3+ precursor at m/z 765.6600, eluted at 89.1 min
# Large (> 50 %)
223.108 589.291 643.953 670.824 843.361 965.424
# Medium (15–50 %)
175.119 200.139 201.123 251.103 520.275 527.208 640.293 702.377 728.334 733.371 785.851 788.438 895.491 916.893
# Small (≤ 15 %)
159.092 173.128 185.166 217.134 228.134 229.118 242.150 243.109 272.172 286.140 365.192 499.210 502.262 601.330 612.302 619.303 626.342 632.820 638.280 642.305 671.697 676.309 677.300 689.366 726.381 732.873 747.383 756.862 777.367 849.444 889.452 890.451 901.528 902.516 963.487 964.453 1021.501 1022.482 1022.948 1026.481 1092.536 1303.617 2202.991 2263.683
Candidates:
  SYN[Deamidated]PFDDDGEDEGARPAPWR (high, 85%)
  SYNPFDDDGEDEGARPAPWR picked at isotope +1 (very low, 10%)
PTMs: deamidation on N3
Monoisotopic mass: 2293.9512 Da
Intensity explained: 46%
Organism: Homo sapiens
Precursor neutral mass: 2293.958 Da
Interpreted peaks under the best match: 159.092: Imm-W, 175.119: y1, 223.108: a2, 251.103: b2, 520.275: y9²⁺, 626.342: y5, 642.305: y11²⁺, 643.953: y17³⁺, 670.824: y12²⁺, 728.334: y13²⁺, 785.851: y14²⁺, 843.361: y15²⁺, 916.893: y16²⁺, 965.424: y17²⁺

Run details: The sample comes from Homo sapiens. Sample conditions: strain: K562; material: cultured cells; fraction: SCX fraction 4; method: Q Exactive, label-free. Protein digestion was performed with trypsin. The peptide ions were fragmented by HCD.